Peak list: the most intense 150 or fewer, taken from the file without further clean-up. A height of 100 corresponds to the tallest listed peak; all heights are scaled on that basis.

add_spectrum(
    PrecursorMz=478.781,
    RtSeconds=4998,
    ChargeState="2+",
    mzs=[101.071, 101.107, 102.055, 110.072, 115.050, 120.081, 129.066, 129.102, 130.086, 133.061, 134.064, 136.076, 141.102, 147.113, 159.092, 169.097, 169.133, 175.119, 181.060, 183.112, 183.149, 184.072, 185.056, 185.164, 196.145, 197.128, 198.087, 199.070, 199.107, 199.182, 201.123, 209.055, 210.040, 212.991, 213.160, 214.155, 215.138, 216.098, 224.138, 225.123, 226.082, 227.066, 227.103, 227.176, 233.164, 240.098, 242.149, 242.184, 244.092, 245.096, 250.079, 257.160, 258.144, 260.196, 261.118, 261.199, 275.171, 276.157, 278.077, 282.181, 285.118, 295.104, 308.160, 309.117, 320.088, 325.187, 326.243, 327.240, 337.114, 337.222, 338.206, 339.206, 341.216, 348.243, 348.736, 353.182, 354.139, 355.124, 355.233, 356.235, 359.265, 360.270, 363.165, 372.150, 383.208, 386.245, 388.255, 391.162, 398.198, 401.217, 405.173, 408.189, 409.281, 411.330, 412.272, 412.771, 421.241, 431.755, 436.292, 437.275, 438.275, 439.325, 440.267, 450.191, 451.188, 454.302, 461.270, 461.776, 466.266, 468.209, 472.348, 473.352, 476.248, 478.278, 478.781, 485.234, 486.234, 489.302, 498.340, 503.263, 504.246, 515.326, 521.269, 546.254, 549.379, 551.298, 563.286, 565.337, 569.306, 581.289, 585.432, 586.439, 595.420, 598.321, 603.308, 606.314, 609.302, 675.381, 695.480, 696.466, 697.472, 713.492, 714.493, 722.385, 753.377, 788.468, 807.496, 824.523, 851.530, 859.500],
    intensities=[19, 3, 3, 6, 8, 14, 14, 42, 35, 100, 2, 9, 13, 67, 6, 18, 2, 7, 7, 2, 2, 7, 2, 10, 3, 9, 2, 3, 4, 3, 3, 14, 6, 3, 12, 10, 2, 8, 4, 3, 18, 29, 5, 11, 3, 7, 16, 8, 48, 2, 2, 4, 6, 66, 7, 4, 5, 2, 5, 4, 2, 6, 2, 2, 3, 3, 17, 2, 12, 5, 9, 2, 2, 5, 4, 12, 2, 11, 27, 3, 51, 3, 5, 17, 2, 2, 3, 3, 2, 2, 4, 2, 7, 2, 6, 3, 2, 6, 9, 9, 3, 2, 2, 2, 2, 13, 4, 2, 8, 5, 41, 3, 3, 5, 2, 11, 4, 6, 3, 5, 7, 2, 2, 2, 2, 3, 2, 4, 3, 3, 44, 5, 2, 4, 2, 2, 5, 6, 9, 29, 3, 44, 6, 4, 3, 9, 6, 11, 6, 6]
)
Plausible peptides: {"PALWTIQK": "good, 90%"}
Calculated mass: 955.5491 Da
Intensity explained: 19%
Measured neutral mass: 955.547 Da
Cleavage: one end was not made by the enzyme
Peaks accounted for:
147.113 → y1
275.171 → y2
388.255 → y3
489.302 → y4
675.381 → y5
788.468 → y6
859.500 → y7
169.097 → b2
282.181 → b3
569.306 → b5
129.102 → y1-18
130.086 → y1-17
257.160 → y2-18
258.144 → y2-17
551.298 → b5-18
141.102 → a2
478.781 → precursor^2+
101.071 → imm Q
101.107 → imm K
159.092 → imm W

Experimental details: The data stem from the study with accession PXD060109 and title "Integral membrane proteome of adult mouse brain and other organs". The sample was taken from Mus musculus. Enzymatic digestion was performed using trypsin.